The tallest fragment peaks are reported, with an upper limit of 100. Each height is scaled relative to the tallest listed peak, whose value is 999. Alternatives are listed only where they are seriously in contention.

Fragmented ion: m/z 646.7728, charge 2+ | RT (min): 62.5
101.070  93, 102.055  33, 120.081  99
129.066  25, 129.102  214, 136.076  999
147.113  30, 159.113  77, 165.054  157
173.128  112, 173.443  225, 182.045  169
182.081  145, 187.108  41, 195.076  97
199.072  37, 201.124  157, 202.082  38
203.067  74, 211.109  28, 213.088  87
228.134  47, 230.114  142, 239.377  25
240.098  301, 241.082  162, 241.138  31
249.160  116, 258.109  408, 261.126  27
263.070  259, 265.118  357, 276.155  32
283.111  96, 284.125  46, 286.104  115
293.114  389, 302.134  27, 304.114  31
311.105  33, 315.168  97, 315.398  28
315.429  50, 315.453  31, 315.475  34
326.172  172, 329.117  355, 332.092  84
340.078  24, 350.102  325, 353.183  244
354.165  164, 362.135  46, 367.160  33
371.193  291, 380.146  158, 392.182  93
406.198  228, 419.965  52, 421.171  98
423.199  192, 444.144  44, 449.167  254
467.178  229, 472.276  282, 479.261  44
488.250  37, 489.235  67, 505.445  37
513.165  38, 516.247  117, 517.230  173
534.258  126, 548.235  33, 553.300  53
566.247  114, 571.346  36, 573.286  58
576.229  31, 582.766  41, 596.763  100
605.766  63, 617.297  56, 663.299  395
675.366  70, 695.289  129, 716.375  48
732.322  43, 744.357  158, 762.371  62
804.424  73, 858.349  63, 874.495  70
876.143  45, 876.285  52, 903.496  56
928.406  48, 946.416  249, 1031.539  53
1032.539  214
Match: QEIYEVSDM(ox)Y - 99%
Mods: oxidation on M9
Formula: C56H81N11O22S
Monoisotopic mass: 1291.5278 Da
Precursor error: +2.5 ppm
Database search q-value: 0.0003
Protein's organism: Homo sapiens
Neutral mass: 1291.531 Da
Order not fixed by the main ion series: Q1-E2
Matched peaks:
* 101.070 = a_1
* 102.055 = immonium E
* 136.076 = immonium Y
* 182.081 = y_1
* 230.114 = a_2
* 240.098 = b_2-H2O
* 241.082 = b_2-NH3
* 258.109 = b_2
* 265.118 = y_2-CH4SO
* 284.125 = internal VSD-H2O
* 302.134 = internal VSD
* 311.105 = y_2-H2O
* 329.117 = y_2
* 332.092 = internal SDM(ox)-H2O
* 350.102 = internal SDM(ox)
* 353.183 = b_3-H2O
* 354.165 = b_3-NH3
* 371.193 = b_3
* 380.146 = y_3-CH4SO
* 392.182 = internal YEV
* 406.198 = internal EIY
* 444.144 = y_3
* 449.167 = internal VSDM(ox)
* 467.178 = y_4-CH4SO
* 513.165 = y_4-H2O
* 516.247 = b_4-H2O
* 517.230 = b_4-NH3
* 534.258 = b_4
* 566.247 = y_5-CH4SO
* 663.299 = b_5
* 695.289 = y_6-CH4SO
* 744.357 = b_6-H2O
* 762.371 = b_6
* 858.349 = y_7-CH4SO
* 946.416 = b_8-H2O

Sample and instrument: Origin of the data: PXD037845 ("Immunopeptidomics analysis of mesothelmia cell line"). Derived from Homo sapiens. Peptides analyzed as is, no protease digest. Data were collected on Orbitrap Fusion.